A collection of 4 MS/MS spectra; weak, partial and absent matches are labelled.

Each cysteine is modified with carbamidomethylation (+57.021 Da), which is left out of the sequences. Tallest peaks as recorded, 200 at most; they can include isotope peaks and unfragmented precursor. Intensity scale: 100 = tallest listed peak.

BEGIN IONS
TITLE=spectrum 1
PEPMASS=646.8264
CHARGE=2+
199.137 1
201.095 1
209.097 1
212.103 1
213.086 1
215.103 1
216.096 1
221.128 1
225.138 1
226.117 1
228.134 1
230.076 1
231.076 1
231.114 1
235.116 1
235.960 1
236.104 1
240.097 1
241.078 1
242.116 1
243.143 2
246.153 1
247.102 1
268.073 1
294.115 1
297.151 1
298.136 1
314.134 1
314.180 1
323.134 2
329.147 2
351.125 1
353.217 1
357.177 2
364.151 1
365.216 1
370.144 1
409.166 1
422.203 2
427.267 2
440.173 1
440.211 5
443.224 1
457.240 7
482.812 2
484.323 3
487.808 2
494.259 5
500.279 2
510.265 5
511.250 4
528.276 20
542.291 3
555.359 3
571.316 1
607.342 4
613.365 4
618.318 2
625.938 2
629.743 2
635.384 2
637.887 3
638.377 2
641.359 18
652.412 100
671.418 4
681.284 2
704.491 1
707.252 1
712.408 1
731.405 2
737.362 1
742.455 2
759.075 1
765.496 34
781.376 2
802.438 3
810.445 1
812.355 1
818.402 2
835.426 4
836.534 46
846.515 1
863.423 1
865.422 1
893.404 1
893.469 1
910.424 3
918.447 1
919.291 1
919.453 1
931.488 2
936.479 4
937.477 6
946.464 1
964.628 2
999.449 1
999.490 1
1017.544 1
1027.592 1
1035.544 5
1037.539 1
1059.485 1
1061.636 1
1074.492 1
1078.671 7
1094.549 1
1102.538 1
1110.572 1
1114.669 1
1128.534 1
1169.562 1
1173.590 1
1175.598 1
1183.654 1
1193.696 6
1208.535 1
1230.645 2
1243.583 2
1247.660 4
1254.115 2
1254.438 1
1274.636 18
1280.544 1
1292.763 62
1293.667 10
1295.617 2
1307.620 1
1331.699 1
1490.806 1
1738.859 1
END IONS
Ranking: {"QEVTNNLEFAK": 0.90}
Modified residues: none
Calculated monoisotopic mass: 1291.6408 Da
Measured neutral mass: 1291.638 Da
Fragment annotation: [(365.216, "y_3 +FAK"), (494.259, "y_4 +E"), (607.342, "y_5 +L"), (835.426, "y_7 +NN"), (936.479, "y_8 +T"), (1035.544, "y_9 +V"), (357.177, "b_3 +QEV"), (818.402, "y_7-NH3"), (240.097, "b_2-H2O"), (241.078, "b_2-NH3"), (440.211, "b_4-H2O"), (781.376, "b_7-H2O"), (910.424, "b_8-H2O"), (1128.534, "b_10-H2O")]

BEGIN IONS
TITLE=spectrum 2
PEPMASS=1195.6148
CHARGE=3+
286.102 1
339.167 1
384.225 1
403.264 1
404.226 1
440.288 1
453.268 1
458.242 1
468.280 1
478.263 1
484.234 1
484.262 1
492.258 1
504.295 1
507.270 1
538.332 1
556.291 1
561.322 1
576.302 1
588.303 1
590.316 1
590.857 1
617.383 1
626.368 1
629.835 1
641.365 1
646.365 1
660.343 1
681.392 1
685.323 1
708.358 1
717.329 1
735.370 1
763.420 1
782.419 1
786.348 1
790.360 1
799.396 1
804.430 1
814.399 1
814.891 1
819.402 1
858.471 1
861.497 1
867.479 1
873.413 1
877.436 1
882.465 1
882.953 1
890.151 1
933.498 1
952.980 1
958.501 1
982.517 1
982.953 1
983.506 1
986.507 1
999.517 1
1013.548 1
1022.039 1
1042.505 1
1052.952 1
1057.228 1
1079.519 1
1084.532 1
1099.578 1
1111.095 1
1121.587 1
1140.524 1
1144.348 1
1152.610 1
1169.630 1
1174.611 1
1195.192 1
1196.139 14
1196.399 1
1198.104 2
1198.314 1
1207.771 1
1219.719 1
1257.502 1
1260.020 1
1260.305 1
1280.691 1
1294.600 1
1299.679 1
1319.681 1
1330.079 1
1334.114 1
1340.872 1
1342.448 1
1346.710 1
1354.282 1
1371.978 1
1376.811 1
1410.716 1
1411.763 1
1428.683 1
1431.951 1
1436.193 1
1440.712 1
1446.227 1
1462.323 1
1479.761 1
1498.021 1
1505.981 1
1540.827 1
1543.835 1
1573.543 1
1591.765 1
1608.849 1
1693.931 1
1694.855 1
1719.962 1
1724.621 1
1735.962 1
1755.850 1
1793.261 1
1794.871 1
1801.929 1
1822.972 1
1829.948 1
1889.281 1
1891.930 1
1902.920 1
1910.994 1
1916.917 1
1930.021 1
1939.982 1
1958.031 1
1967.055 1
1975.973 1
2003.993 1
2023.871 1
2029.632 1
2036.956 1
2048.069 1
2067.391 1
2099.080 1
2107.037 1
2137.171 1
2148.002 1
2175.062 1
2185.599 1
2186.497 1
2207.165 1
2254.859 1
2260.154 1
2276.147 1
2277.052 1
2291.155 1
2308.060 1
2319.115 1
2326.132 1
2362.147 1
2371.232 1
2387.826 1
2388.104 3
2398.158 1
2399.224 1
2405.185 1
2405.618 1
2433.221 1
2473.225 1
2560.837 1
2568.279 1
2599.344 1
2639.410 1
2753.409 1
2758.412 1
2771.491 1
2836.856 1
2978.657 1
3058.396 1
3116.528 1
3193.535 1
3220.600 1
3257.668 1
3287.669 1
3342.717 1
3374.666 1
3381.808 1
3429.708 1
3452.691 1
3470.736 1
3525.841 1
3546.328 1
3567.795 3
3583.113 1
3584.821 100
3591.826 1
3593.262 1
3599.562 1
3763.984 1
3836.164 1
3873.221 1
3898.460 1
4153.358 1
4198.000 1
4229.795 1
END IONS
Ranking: {"LPSGIGCSTILSPEGSAQFAAQIFGLN[+0.9840]NHLVWAK": 0.25, "LPSGIGCSTILSPEGSAQFAAQIFGLNN[+0.9840]HLVWAK": 0.25, "anything else": 0.50}
Measured neutral mass: 3583.823 Da
Fragment annotation under the best match: [(404.226, "y_3 +WAK"), (867.479, "y_7"), (982.517, "y_8 +N[+0.9840]"), (1152.610, "y_10 +GL"), (1299.679, "y_11 +F"), (1540.827, "y_13 +QI"), (1829.948, "y_16 +FAA"), (1958.031, "y_17 +Q"), (2399.224, "y_22"), (2599.344, "y_24 +LS"), (3287.669, "y_31"), (3374.666, "y_32 +S"), (468.280, "b_5"), (685.323, "b_7 +GC"), (873.413, "b_9 +ST"), (986.507, "b_10 +I"), (1099.578, "b_11 +L"), (1755.850, "b_18"), (1902.920, "b_19 +F"), (2433.221, "b_24"), (2099.080, "y_19-NH3"), (2473.225, "b_25-NH3"), (440.288, "a_5"), (958.501, "a_10"), (3584.821, "precursor")]

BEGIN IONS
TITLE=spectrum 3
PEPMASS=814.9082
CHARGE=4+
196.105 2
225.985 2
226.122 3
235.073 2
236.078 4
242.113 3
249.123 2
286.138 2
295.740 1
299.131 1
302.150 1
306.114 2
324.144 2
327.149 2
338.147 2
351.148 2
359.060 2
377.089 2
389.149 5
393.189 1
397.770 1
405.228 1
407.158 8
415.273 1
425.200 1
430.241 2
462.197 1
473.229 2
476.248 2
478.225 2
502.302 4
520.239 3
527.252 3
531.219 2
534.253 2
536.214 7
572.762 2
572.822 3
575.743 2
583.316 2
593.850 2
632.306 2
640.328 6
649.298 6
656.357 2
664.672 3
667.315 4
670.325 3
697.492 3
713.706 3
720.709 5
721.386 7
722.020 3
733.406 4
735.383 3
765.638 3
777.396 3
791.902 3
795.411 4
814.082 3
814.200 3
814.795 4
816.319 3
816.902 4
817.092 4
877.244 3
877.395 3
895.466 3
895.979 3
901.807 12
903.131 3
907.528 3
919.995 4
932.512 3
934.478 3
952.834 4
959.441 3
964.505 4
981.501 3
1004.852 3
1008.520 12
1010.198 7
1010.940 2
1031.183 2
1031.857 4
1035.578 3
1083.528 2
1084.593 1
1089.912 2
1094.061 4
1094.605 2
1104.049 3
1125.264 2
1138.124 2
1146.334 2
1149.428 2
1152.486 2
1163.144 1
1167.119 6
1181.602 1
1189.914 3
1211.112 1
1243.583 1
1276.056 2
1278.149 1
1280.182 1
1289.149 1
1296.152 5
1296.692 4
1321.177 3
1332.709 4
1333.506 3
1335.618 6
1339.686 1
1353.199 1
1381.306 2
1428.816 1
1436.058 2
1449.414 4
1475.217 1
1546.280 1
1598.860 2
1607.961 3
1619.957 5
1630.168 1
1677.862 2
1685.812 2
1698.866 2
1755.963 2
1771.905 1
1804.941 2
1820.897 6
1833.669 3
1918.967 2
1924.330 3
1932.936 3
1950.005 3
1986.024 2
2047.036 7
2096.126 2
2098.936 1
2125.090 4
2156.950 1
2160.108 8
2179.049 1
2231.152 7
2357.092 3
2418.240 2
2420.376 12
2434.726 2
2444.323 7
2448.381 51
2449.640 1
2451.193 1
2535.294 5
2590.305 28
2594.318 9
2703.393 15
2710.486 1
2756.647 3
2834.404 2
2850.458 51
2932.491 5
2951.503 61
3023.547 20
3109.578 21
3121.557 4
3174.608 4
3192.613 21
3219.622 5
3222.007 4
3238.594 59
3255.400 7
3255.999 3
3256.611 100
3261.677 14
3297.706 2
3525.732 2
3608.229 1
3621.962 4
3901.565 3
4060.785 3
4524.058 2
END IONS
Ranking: {"MSSTFIGNSTAIQELFKRISEQFTAM[+15.9949]FR": 0.65, "M[+31.9898]AATFIGNSTAIQELFKRISEQFTAM[+15.9949]FR": 0.20, "anything else": 0.15}
Measured neutral mass: 3255.604 Da
Fragment annotation under the best match: [(895.466, "y_14++"), (1918.967, "y_15 +E"), (640.328, "y_15+++"), (2047.036, "y_16 +Q"), (2160.108, "y_17 +I"), (720.709, "y_17+++"), (2231.152, "y_18 +A"), (2590.305, "y_22"), (2703.393, "y_23 +I"), (901.807, "y_23+++"), (2850.458, "y_24 +F"), (2951.503, "y_25 +T"), (306.114, "b_3 +MSS"), (407.158, "b_4 +T"), (667.315, "b_6 +FI"), (2125.090, "b_19"), (1771.905, "y_14-H2O"), (2096.126, "y_17-CH4SO"), (389.149, "b_4-H2O"), (536.214, "b_5-H2O"), (649.298, "b_6-H2O"), (2451.193, "b_22-H2O"), (3256.611, "precursor")]

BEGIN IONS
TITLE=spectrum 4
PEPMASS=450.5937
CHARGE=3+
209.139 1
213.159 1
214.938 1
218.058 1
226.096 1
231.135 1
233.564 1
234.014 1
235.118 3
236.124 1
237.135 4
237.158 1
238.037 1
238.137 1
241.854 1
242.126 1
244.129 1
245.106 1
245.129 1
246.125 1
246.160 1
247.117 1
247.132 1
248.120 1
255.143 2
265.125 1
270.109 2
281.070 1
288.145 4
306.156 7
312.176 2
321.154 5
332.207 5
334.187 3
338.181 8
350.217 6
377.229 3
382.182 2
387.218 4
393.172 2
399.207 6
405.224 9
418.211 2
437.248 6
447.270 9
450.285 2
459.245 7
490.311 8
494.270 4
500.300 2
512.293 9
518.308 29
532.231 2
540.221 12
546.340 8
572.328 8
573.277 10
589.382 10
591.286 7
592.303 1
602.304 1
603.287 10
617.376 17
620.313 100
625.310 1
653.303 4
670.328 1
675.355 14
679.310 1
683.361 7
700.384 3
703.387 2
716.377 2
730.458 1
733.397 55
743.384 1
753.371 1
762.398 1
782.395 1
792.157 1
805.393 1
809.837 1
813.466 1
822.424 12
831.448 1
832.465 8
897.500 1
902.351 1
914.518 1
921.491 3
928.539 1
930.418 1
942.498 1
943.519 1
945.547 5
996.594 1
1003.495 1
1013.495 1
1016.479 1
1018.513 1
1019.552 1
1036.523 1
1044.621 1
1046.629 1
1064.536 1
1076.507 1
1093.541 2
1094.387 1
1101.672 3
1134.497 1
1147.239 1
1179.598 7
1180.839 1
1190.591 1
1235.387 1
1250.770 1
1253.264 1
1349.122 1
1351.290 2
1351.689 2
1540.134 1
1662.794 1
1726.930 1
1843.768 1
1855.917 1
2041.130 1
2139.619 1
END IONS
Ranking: {"APHVLVLGS[-18.0106]GVYR": 0.90}
Modified residues: dehydration on S9
Calculated monoisotopic mass: 1348.7616 Da
Measured neutral mass: 1348.759 Da
Fragment annotation: [(338.181, "y_2 +YR"), (437.248, "y_3 +V"), (494.270, "y_4 +G"), (620.313, "y_6 +GS[-18.0106]"), (733.397, "y_7 +L"), (832.465, "y_8 +V"), (945.547, "y_9 +L"), (1044.621, "y_10 +V"), (306.156, "b_3 +APH"), (405.224, "b_4 +V"), (518.308, "b_5 +L"), (617.376, "b_6 +V"), (730.458, "b_7 +L"), (321.154, "y_2-NH3"), (602.304, "y_6-H2O"), (603.287, "y_6-NH3"), (716.377, "y_7-NH3"), (288.145, "b_3-H2O"), (500.300, "b_5-H2O"), (377.229, "a_4"), (490.311, "a_5"), (589.382, "a_6"), (209.139, "int. HV-CO"), (213.159, "int. VL"), (235.118, "int. PH"), (237.135, "int. HV"), (334.187, "int. PHV"), (350.217, "int. HVL"), (447.270, "int. PHVL"), (546.340, "int. PHVLV"), (236.124, "int. PH M+1"), (238.137, "int. HV M+1")]

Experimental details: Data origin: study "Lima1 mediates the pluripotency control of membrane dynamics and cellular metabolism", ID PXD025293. The sample analysed here came from Mus musculus. The protease here was trypsin. Instrument: timsTOF Pro. Peaks come from MaxQuant's processed lists, in which most multiply charged fragments are given as 1+.